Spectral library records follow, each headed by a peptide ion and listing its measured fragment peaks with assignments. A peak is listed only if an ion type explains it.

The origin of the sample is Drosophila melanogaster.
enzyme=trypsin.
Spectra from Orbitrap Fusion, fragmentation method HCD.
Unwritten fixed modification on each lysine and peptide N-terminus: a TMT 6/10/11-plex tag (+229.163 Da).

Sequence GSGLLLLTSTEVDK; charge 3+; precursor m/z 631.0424
161.092	1	internal TS-CO
171.076	6	internal TS-H2O
187.144	1	internal LT-CO
189.087	2	internal TS
197.128	2	internal LT-H2O
199.180	2	internal LL-CO
203.102	2	internal TE-CO
213.087	2	internal TE-H2O
215.139	5	internal LT
227.175	2	internal LL
230.170	22	cleaved tag
231.097	4	internal TE
287.191	1	b1
310.212	3	internal LLT-H2O
328.222	2	internal LLT
374.223	2	b2
376.275	48	y1
431.244	7	b3
491.301	42	y2
516.333	8	a4
544.328	44	b4
590.370	38	y3
629.417	8	a5
657.412	100	b5
701.402	4	y4-H2O
719.412	18	y4
742.501	4	a6
770.495	72	b6
802.442	1	y5-H2O
820.460	12	y5
855.587	2	a7
883.580	12	b7
889.480	1	y6-H2O
907.492	10	y6
966.618	1	b8-H2O
967.619	1	b8-H2O M+1
984.626	3	b8
990.527	1	y7-H2O
1008.538	8	y7
1053.646	1	b9-H2O
1121.625	1	y8
Posterior probability: 99%